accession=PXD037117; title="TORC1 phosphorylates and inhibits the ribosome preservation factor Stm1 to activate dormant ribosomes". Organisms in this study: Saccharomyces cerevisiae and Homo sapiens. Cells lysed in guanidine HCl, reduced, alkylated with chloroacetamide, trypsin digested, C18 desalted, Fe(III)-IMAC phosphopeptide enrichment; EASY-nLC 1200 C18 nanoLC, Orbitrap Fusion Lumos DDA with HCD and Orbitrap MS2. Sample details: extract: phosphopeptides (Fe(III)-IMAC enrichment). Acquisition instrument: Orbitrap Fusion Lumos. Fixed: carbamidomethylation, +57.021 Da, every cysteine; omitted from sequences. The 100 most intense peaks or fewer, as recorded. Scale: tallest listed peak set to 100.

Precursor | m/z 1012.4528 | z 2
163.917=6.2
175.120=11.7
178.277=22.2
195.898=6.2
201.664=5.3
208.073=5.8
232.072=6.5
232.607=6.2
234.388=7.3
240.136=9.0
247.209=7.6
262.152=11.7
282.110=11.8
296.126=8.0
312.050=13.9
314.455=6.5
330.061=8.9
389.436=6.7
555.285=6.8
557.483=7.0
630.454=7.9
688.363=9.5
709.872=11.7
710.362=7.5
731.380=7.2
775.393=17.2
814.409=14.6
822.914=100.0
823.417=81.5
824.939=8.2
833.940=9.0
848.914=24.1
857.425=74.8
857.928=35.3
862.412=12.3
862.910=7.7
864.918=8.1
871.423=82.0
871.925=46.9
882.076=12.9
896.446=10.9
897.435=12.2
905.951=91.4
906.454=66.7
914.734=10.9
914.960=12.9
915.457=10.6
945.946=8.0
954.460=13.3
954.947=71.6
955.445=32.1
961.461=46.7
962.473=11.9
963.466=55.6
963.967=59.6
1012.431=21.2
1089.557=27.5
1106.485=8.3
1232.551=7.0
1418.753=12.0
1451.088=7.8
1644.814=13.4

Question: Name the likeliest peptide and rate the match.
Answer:
- DPS[Phospho]PESNKKGESPSLESR: 0.99

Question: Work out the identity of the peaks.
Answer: 175.120 (y1), 262.152 (y2), 282.110 (b3-H3PO4), 688.363 (y6), 709.872 (y13^2), 710.362 (y13^2 M+1), 775.393 (y7), 814.409 (y15-NH3^2), 822.914 (y15^2), 823.417 (y15^2 M+1), 857.425 (y16-H3PO4^2), 857.928 (y16-H3PO4^2 M+1), 905.951 (y17-H3PO4^2), 906.454 (y17-H3PO4^2 M+1), 945.946 (y17-H2O^2), 954.947 (y17^2), 955.445 (y17^2 M+1), 961.461 (y9), 962.473 (y9 M+1), 963.466 (precursor-H3PO4^2), 963.967 (precursor-H3PO4^2 M+1), 1089.557 (y10), 1644.814 (y15)

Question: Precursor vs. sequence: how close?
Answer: The error is +0.7 ppm, given a calculated m/z of 1012.4520.

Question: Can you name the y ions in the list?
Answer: y1, y2, y6, y7, y9, y10, y13, y15 and y17.